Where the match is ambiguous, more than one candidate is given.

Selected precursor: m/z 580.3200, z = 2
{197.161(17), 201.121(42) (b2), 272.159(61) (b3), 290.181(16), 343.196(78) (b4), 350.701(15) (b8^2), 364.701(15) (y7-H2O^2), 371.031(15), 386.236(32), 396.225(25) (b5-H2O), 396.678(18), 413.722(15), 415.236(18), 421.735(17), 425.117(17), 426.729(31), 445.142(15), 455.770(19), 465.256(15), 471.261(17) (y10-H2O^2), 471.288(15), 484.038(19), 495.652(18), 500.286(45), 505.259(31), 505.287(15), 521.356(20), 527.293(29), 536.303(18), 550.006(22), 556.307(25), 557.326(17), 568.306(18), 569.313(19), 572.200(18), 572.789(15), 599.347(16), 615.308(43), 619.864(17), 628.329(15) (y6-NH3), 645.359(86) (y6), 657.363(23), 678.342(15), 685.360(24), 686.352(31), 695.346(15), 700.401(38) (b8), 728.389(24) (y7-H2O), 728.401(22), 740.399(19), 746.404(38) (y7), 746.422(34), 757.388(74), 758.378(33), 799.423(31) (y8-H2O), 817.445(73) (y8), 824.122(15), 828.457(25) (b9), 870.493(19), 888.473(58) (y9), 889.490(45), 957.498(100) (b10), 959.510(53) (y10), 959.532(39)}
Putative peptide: SLAAATGKQELA, probability 99%
PTMs: none
Chemical formula: C49H86N14O18
Bonds covered: 8 of 11
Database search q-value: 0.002
Protein: Somatostatin (Sst, P60041)
Protein positions: 38-49
Species: Mus musculus
Residues the ladder does not order: S1-L2, G7-K8, L11-A12

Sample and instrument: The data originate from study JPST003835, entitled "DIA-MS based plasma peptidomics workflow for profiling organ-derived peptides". Sample species: Mus musculus. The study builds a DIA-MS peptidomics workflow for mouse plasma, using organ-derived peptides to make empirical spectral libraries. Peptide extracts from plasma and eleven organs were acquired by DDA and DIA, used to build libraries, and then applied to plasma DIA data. Sample details: material: pancreas; extract: endogenous peptide extract. Digestion protocol: none (no protease). The mass spectrometer used for acquisition was timsTOF HT.